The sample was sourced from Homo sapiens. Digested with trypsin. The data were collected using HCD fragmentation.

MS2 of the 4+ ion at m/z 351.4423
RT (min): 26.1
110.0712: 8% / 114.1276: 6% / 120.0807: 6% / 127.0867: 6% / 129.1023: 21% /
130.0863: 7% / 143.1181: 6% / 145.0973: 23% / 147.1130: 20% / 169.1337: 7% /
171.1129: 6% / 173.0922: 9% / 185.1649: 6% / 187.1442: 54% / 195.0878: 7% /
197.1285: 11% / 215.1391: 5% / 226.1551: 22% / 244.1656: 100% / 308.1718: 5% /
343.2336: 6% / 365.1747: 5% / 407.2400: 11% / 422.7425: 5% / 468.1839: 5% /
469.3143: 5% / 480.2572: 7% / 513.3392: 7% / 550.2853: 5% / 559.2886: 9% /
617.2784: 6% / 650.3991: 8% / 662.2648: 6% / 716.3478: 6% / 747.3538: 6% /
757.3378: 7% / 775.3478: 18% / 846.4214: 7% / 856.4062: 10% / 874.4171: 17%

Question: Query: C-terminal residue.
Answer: K, that is, lysine.

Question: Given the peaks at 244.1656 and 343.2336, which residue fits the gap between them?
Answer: The gap amounts to 99.0680; the matching residue is valine (V) at residue mass 99.0684.

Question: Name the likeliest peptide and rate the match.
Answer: ATLGTN[Deamidated]GHHGLVPK
Confidence: confident, 99%

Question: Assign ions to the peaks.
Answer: y1 147.1130, y2 244.1656, y3 343.2336, y5 513.3392, y6 650.3991, y8++ 422.7425, y9++ 480.2572, y11++ 559.2886, b2 173.0922, y1-H2O 129.1023, y1-NH3 130.0863, y2-H2O 226.1551, y11-H2O++ 550.2853, a2 145.0973, internal LG-CO 143.1181, internal VP-CO 169.1337, internal LG 171.1129, internal TL-CO 187.1442, internal GH 195.0878, internal VP 197.1285, internal TL 215.1391, internal HGL 308.1718, internal HGLV 407.2400, H immonium 110.0712

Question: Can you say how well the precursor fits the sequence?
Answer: m/z (calc) = 351.4414; error = +2.6 ppm.